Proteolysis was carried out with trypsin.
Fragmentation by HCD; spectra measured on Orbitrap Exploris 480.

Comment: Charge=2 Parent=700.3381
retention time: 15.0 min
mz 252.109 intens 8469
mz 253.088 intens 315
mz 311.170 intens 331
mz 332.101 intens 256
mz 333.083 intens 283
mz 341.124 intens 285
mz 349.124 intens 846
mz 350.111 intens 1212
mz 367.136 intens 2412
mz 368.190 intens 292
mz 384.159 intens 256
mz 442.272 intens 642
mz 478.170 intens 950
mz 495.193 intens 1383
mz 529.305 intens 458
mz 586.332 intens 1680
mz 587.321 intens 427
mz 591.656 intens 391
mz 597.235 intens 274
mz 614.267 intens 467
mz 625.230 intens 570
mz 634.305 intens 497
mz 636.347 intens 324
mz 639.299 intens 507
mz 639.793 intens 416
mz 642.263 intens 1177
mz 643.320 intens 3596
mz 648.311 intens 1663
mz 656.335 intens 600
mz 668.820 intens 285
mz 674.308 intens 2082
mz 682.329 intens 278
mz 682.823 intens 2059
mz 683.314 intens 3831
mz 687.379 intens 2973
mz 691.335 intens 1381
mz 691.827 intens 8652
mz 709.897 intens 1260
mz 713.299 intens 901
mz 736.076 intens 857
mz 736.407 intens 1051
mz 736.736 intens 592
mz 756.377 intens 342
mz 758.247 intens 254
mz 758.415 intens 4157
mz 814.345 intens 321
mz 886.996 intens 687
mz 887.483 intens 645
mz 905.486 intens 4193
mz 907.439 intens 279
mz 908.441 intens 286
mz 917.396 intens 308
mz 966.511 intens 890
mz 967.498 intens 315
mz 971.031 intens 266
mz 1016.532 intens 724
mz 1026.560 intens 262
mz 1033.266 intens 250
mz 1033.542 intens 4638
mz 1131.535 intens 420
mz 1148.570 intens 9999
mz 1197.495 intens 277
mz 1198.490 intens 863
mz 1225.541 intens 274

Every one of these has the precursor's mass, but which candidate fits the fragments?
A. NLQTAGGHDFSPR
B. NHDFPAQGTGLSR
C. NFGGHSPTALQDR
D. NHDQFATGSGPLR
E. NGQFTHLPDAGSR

The answer is D.

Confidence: 99%
Peak identities: 252.109 is b(2), 349.124 is b(3)-H2O, 350.111 is b(3)-NH3, 367.136 is b(3), 442.272 is y(4), 478.170 is b(4)-NH3, 495.193 is b(4), 529.305 is y(5), 586.332 is y(6), 614.267 is a(5), 625.230 is b(5)-NH3, 634.305 is y(12)-H2O(2+), 642.263 is b(5), 643.320 is y(12)(2+), 687.379 is y(7), 691.335 is parent-H2O(2+), 691.827 is parent-NH3(2+), 713.299 is b(6), 758.415 is y(8), 814.345 is b(7), 887.483 is y(9)-H2O, 905.486 is y(9), 1033.542 is y(10), 1131.535 is y(11)-NH3, 1148.570 is y(11)